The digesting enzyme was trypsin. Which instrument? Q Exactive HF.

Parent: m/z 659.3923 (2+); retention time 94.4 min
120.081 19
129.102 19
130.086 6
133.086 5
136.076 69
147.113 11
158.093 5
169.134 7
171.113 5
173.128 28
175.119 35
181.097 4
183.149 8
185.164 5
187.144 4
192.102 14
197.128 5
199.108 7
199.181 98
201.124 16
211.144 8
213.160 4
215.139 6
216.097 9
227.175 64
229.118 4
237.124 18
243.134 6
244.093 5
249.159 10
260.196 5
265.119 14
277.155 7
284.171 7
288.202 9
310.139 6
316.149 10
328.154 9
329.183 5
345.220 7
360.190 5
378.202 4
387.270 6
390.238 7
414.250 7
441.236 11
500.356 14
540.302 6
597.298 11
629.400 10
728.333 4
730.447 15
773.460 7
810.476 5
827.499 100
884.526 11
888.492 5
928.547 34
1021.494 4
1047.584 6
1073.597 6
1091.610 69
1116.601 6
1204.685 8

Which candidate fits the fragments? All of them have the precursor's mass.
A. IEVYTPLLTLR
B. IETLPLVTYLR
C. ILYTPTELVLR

ILYTPTELVLR, choice C. Ion matches (b and y): 4 for A, 4 for B and 13 for C.

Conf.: confident, 99%
Fragment annotation:
| m/z | ion |
|---|---|
| 136.076 | immonium Y |
| 158.093 | y1-NH3+ |
| 171.113 | int(TP-CO) |
| 175.119 | y1+ |
| 181.097 | int(TP-H2O) |
| 185.164 | int(LV-CO) |
| 199.108 | int(TP) |
| 199.181 | a2+ |
| 213.160 | int(LV) |
| 215.139 | int(EL-CO) |
| 227.175 | b2+ |
| 237.124 | int(YT-CO) |
| 243.134 | int(EL) |
| 249.159 | int(LY-CO) |
| 265.119 | int(YT) |
| 277.155 | int(LY) |
| 288.202 | y2+ |
| 360.190 | int(LYT-H2O) |
| 378.202 | int(LYT) |
| 387.270 | y3+ |
| 390.238 | b3+ |
| 414.250 | y7++ |
| 441.236 | int(PTEL) |
| 500.356 | y4+ |
| 540.302 | int(PTELV) |
| 629.400 | y5+ |
| 730.447 | y6+ |
| 810.476 | y7-NH3+ |
| 827.499 | y7+ |
| 928.547 | y8+ |
| 1073.597 | y9-H2O+ |
| 1091.610 | y9+ |
| 1204.685 | y10+ |